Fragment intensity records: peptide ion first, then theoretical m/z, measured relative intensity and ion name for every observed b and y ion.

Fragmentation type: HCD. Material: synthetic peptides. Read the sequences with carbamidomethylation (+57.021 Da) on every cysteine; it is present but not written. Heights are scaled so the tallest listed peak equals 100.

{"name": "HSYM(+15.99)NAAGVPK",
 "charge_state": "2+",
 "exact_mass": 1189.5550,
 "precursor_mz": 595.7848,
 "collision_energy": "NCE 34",
 "mz": [147.113, 225.098, 244.166, 325.124, 343.234, 360.642, 388.162, 396.161, 400.255, 424.671, 471.293, 535.197, 649.240, 656.373, 720.277, 791.314, 803.408, 848.336, 947.404, 966.471, 1053.503],
 "abundance": [23, 17, 100, 2, 2, 7, 3, 2, 3, 2, 3, 2, 5, 9, 7, 5, 2, 28, 21, 4, 7],
 "ann": ["y1", "b2", "y2", "b5²⁺", "y3", "b6²⁺", "b3", "b7²⁺", "y4", "b8²⁺", "y5", "b4", "b5", "y7", "b6", "b7", "y8", "b8", "b9", "y9", "y10"]}

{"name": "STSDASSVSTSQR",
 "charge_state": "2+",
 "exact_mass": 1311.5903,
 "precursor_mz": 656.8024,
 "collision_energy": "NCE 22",
 "mz": [175.119, 189.087, 276.119, 303.178, 390.210, 391.146, 461.733, 462.183, 491.257, 519.247, 549.215, 562.763, 578.289, 613.286, 636.247, 677.358, 735.316, 764.390, 822.348, 851.422, 922.459, 1037.486, 1124.518, 1138.486],
 "abundance": [6, 22, 2, 5, 17, 15, 2, 30, 22, 1, 16, 33, 100, 5, 8, 36, 16, 52, 5, 74, 19, 13, 25, 2],
 "ann": ["y1", "b2", "b3", "y2", "y3", "b4", "y9²⁺", "b5", "y4", "y10²⁺", "b6", "y11²⁺", "y5", "y12²⁺", "b7", "y6", "b8", "y7", "b9", "y8", "y9", "y10", "y11", "b12"]}

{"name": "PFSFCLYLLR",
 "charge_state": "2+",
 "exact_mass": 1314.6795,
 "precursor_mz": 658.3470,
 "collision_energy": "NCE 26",
 "mz": [175.119, 245.128, 288.203, 332.160, 401.287, 479.229, 492.770, 564.350, 609.821, 639.260, 677.434, 752.344, 837.465, 915.407, 984.534, 1028.491, 1071.566, 1218.634],
 "abundance": [8, 39, 7, 17, 6, 2, 2, 11, 5, 1, 10, 2, 29, 2, 28, 2, 100, 24],
 "ann": ["y1", "b2", "y2", "b3", "y3", "b4", "y7²⁺", "y4", "y9²⁺", "b5", "y5", "b6", "y6", "b7", "y7", "b8", "y8", "y9"]}

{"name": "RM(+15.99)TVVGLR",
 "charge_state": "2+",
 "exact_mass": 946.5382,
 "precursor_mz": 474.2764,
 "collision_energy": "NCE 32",
 "mz": [175.119, 288.203, 345.224, 444.293, 504.260, 543.361, 603.328, 644.409, 660.350, 773.434, 791.444],
 "abundance": [100, 3, 6, 7, 5, 33, 12, 26, 19, 12, 10],
 "ann": ["y1", "y2", "y3", "y4", "b4", "y5", "b5", "y6", "b6", "b7", "y7"]}

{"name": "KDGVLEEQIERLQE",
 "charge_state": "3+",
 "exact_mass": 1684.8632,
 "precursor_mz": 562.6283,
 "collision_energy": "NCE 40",
 "mz": [148.060, 244.129, 276.119, 301.151, 321.676, 386.198, 389.203, 400.219, 513.303, 545.304, 642.346, 649.341, 674.347, 705.883, 769.912, 771.388, 787.431, 899.447, 915.489, 1044.532],
 "abundance": [34, 41, 7, 5, 2, 2, 4, 34, 44, 34, 42, 11, 100, 2, 1, 19, 71, 21, 17, 4],
 "ann": ["y1", "b2", "y2", "b3", "b6²⁺", "b7²⁺", "y3", "b4", "b5", "y4", "b6", "b11²⁺", "y5", "b12²⁺", "b13²⁺", "b7", "y6", "b8", "y7", "y8"]}

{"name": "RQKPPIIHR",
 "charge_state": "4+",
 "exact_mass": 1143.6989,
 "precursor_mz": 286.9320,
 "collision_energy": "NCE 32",
 "mz": [175.119, 255.661, 285.167, 304.187, 312.178, 318.203, 366.729, 413.262, 425.262, 510.315, 538.346, 635.399],
 "abundance": [100, 26, 36, 7, 53, 17, 4, 40, 97, 9, 69, 62],
 "ann": ["y1", "b4²⁺", "b2", "b5²⁺", "y2", "y5²⁺", "y6²⁺", "b3", "y3", "b4", "y4", "y5"]}

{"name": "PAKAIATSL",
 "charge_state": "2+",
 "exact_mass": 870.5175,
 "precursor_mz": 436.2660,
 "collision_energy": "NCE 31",
 "mz": [132.102, 169.097, 219.134, 297.192, 320.182, 327.203, 368.229, 370.719, 391.219, 481.313, 552.350, 653.398, 740.430, 774.472],
 "abundance": [67, 18, 100, 27, 6, 4, 31, 7, 2, 17, 25, 24, 14, 10],
 "ann": ["y1", "b2", "y2", "b3", "y3", "b7²⁺", "b4", "b8²⁺", "y4", "b5", "b6", "b7", "b8", "y8"]}

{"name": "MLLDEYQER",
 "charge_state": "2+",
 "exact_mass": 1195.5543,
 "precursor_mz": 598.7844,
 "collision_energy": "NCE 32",
 "mz": [175.119, 245.132, 304.162, 358.216, 432.220, 473.243, 476.722, 595.283, 724.326, 839.353, 952.437, 1065.521],
 "abundance": [7, 39, 3, 3, 6, 2, 2, 20, 34, 72, 100, 19],
 "ann": ["y1", "b2", "y2", "b3", "y3", "b4", "y7²⁺", "y4", "y5", "y6", "y7", "y8"]}

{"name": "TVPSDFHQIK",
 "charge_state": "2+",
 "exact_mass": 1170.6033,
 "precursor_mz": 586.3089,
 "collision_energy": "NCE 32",
 "mz": [147.113, 201.123, 260.197, 388.255, 394.208, 437.725, 486.251, 525.314, 672.383, 787.410, 874.442, 971.495],
 "abundance": [6, 13, 3, 4, 1, 6, 100, 8, 12, 12, 26, 47],
 "ann": ["y1", "b2", "y2", "y3", "y6²⁺", "y7²⁺", "y8²⁺", "y4", "y5", "y6", "y7", "y8"]}

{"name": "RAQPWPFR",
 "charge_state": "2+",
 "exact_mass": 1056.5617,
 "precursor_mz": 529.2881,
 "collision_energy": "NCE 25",
 "mz": [175.119, 320.172, 356.204, 368.698, 419.240, 605.319, 639.336, 702.372, 830.431, 883.457, 901.468],
 "abundance": [100, 9, 16, 10, 9, 5, 59, 16, 5, 67, 34],
 "ann": ["y1", "b5²⁺", "b3", "b6²⁺", "y3", "y4", "b5", "y5", "y6", "b7", "y7"]}